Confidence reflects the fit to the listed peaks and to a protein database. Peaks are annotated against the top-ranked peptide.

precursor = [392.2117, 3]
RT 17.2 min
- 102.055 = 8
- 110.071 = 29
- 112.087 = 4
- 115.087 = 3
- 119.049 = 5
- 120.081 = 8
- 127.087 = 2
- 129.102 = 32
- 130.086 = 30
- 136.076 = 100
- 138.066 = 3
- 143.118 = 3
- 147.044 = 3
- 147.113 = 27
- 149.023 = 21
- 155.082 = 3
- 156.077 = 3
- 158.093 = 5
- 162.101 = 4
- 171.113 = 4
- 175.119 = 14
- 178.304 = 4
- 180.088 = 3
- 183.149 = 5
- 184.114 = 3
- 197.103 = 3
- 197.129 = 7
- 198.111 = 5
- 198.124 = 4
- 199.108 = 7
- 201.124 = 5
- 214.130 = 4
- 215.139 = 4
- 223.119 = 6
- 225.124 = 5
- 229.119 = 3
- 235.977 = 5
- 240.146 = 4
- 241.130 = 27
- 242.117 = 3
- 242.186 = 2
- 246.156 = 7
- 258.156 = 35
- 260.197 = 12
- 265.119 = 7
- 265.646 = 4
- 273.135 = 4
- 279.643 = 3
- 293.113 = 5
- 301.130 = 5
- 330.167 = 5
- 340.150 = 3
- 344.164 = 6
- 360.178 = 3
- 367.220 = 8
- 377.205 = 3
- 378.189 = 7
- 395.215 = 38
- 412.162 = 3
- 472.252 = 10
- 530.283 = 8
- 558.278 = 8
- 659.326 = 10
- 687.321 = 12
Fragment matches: 147.113: y1 +K, 260.197: y2 +L, 258.156: b2 +TR, 395.215: b3 +H, 198.111: b3++, 558.278: b4 +Y, 279.643: b4++, 687.321: b5 +E, 344.164: b5++, 129.102: y1-H2O, 130.086: y1-NH3, 242.186: y2-H2O, 240.146: b2-H2O, 241.130: b2-NH3, 377.205: b3-H2O, 378.189: b3-NH3, 367.220: a3, 530.283: a4, 659.326: a5, 201.124: internal LD-CO, 229.119: internal LD, 265.119: internal YE-CO, 273.135: internal HY-CO, 293.113: internal YE, 301.130: internal HY, 102.055: Imm-E, 110.071: Imm-H, 112.087: Imm-R-NH3, 136.076: Imm-Y
Proposed sequence: TRHYELDLK
Confidence in the match: almost certain
Runners-up: -
Theoretical neutral mass: 1173.6142 Da
Mass error: -0.8 ppm
Bonds covered: 6 of 8
Observed mass: 1173.613 Da
Stretches of unproven order: T1-R2, L6-D7

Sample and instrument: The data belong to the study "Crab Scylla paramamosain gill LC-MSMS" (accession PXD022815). Species sampled: Scylla paramamosain. Proteins were digested with trypsin. Spectra were acquired by HCD fragmentation; the instrument was Orbitrap Fusion Lumos.